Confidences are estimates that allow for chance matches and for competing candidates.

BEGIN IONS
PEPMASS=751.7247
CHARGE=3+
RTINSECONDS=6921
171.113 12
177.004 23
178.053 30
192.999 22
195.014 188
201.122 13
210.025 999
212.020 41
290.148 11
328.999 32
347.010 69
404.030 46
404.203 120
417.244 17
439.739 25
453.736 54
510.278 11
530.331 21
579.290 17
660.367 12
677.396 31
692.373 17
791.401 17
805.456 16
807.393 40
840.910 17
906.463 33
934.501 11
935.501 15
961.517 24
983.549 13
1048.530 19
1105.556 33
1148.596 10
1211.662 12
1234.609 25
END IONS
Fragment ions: 290.148 b6^2, 579.290 b6, 692.373 b7, 805.456 b8, 1048.530 y8
Peptide: IHSPSGLITSPNWPDKYPSR at M+1, probability 60%; alternatively WGRRGLGAGAGAGEESPATSLPR, probability 5%; alternatively something else, probability 35%
Different peptides fit this precursor.
Observed mass: 2252.152 Da (M+1 peak)

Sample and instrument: Species listed for the study: Homo sapiens and Mus musculus. Proteins were digested with trypsin. Instrument used: Q Exactive.